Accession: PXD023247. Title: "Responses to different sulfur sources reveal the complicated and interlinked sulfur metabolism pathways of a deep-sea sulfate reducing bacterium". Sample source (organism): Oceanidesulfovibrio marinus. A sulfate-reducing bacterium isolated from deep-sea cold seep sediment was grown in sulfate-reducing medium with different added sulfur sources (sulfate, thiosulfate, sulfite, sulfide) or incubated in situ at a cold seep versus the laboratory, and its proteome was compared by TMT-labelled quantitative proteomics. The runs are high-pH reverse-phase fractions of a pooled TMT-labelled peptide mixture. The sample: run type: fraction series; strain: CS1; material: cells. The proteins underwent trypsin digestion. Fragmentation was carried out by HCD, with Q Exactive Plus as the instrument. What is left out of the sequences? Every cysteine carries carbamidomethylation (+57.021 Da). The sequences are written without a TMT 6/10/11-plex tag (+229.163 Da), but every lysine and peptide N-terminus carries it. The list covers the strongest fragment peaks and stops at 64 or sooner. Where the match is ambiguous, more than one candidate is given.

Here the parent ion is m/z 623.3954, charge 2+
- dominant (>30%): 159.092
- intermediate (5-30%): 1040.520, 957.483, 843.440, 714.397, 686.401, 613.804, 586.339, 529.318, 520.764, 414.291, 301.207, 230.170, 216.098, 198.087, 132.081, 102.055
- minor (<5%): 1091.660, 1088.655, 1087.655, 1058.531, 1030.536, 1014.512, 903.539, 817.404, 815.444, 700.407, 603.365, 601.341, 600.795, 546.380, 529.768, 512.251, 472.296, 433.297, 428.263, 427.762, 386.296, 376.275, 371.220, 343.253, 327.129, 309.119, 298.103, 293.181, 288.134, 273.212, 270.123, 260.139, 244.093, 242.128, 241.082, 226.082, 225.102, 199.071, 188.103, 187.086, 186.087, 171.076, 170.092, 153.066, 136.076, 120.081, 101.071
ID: LEEVIGK
Estimated confidence: 90%
Not ruled out: none close
Formula: C51[13C]8H102N10[15N]2O16 | Theoretical neutral mass: 1244.7746 Da | Precursor error: +1.3 ppm | Share of listed intensity explained: 10% | Measured neutral mass: 1244.776 Da
Assignments:
- 376.275: y1
- 433.297: y2
- 546.380: y3
- 903.539: y6
- 343.253: b1
- 472.296: b2
- 601.341: b3
- 700.407: b4
- 102.055: E immonium
- 230.170: cleaved tag